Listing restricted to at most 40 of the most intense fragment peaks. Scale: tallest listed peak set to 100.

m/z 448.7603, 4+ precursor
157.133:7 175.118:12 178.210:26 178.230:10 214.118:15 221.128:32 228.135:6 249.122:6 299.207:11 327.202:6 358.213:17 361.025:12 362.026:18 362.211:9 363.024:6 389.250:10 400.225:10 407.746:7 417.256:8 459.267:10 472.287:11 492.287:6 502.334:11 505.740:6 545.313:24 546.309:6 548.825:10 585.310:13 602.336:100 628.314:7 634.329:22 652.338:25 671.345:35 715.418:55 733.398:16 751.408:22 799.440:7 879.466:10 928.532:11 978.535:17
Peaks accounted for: 175.118 = y1; 417.256 = y2; 545.313 = y3; 602.336 = y4; 715.418 = y5; 358.213 = y5(2+); 407.746 = y6(2+); 928.532 = y8; 652.338 = b7; 751.408 = b8; 978.535 = b11; 400.225 = y2-NH3; 585.310 = y4-NH3; 634.329 = b7-H2O; 733.398 = b8-H2O; 214.118 = internal-GGV; 228.135 = internal-LGG; 327.202 = internal-VLGG
Top candidate: VGVHTGTVLGGVLGQK[+114.0429]R - 99%
Precursor error: +0.3 ppm | Matched intensity: 59% | Source protein: Adenylate cyclase type 3 (ADCY3, O60266) | Residues: 413-429 | Residues the ladder does not order: V1-T7

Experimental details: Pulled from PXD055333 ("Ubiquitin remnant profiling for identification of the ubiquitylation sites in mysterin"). organism=Homo sapiens. Proteolytic enzyme: trypsin. Spectra were recorded on Orbitrap Fusion Lumos using HCD fragmentation.